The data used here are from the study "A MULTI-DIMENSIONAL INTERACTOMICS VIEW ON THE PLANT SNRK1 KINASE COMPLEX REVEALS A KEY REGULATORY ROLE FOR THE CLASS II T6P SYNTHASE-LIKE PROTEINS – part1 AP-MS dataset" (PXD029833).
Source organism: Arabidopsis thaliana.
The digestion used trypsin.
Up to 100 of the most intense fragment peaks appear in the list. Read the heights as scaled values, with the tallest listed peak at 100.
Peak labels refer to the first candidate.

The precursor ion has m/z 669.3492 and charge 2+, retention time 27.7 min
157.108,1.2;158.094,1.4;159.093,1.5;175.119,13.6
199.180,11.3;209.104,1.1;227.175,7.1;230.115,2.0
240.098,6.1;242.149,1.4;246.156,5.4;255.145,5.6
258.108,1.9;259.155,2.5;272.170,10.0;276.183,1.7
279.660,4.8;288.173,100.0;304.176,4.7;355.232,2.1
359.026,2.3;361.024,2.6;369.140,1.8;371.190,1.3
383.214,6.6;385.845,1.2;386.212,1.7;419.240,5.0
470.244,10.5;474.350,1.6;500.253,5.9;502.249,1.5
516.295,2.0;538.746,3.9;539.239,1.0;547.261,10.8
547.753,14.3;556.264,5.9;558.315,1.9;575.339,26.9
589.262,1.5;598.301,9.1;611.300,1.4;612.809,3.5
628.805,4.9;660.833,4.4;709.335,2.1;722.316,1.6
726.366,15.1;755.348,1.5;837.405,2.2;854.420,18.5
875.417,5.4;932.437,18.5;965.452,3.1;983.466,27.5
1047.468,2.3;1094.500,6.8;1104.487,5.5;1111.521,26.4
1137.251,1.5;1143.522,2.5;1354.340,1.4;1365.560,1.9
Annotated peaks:
| m/z | ion |
|---|---|
| 175.119 | y1 |
| 246.156 | y2 |
| 383.214 | y3 |
| 470.244 | y4 |
| 598.301 | y5 |
| 726.366 | y6 |
| 854.420 | y7 |
| 983.466 | y8 |
| 1111.521 | y9 |
| 556.264 | y9^2 |
| 612.809 | y10^2 |
| 227.175 | b2 |
| 355.232 | b3 |
| 157.108 | y1-H2O |
| 158.094 | y1-NH3 |
| 709.335 | y6-NH3 |
| 837.405 | y7-NH3 |
| 965.452 | y8-H2O |
| 1094.500 | y9-NH3 |
| 547.261 | y9-H2O^2 |
| 547.753 | y9-NH3^2 |
| 199.180 | a2 |
| 660.833 | prec-NH3^2 |
| 209.104 | int. HA |
| 230.115 | int. QE-CO |
| 240.098 | int. QE-H2O |
| 242.149 | int. LQ |
| 258.108 | int. QE |
| 371.190 | int. LQE |
Likeliest peptide: LLQEQQQSHAR
Confidence in the match: 99%
Alternatives: n/a
Calculated monoisotopic mass: 1336.6848 Da
Bonds covered: 10 of 10
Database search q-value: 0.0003